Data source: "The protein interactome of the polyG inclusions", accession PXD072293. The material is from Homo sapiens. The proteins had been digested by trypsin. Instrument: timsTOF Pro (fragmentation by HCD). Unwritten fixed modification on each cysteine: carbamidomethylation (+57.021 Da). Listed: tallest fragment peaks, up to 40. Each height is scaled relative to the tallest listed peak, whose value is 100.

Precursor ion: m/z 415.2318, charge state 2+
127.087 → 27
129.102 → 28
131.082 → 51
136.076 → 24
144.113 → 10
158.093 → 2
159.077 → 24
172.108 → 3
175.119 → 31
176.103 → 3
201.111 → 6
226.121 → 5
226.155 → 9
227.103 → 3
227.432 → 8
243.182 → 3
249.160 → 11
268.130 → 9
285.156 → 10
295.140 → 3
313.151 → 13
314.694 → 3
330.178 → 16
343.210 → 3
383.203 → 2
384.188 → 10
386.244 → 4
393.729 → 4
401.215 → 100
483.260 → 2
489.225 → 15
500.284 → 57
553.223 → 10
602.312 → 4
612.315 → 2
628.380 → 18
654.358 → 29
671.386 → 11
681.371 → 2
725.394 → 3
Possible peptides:
1) SAK[Carbamyl]VPER | fairly confident, 90%
Molecular formula: C34H60N12O12 | Calculated mass: 828.4454 Da | Share of listed intensity explained: 61% | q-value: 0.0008 | Source protein: Nucleolar and coiled-body phosphoprotein 1 (NOLC1, Q14978) | Observed mass: 828.449 Da | Order not fixed by the main ion series: S1-A2, P5-E6
Interpreted peaks: y3+ 401.215, y4+ 500.284, a2+ 131.082, y1+ 175.119, y5-NH3+ 654.358, b2+ 159.077, b3+ 330.178, b3-NH3+ 313.151, y5+ 671.386, y3-NH3+ 384.188, int(PE) 227.103, y6-NH3+ 725.394, y3-H2O+ 383.203, y4-NH3+ 483.260, y1-NH3+ 158.093